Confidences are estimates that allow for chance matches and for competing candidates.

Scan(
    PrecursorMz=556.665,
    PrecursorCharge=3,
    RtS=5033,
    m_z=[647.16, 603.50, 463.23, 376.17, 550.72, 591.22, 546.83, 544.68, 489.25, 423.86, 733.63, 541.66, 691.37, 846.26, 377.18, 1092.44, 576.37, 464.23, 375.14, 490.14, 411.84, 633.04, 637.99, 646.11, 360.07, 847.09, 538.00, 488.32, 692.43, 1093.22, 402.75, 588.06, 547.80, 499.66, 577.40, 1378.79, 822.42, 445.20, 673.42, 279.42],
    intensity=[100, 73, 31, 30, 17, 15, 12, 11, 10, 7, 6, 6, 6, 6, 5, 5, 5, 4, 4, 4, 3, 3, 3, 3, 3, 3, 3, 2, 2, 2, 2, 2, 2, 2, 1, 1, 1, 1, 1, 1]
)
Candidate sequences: {"[TMT6plex]-LFSGVLMDLSK[TMT6plex]": "99%"}
Molecular formula: C71[13C]8H132N14[15N]2O20S
Calculated mass: 1666.9734 Da
Intensity explained: 79%
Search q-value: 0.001
Protein match: PWWP domain-containing protein 2A (PWWP2A, Q96N64)
Identified fragments: y1 +K[TMT6plex] (376.17); y2 +S (463.23); y3 +L (576.37); y4 +D (691.37); y5 +M (822.42); y5++ (411.84); b6 (846.26); b6++ (423.86); b7++ +M (489.25); b8 +D (1092.44); b9++ +L (603.50); b10++ +S (647.16); y5-H2O++ (402.75); b10-H2O++ (637.99); precursor-H2O+++ (550.72); y1 isotope (377.18); y2 isotope (464.23); y4 isotope (692.43); b6 isotope (847.09)

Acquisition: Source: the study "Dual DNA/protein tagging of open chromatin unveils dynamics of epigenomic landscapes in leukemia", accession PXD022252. Source organism: Homo sapiens. Protein cleavage by trypsin. Spectra from LTQ Orbitrap, fragmentation method CID. Fragments were measured at unit resolution, so match them within 0.5 m/z.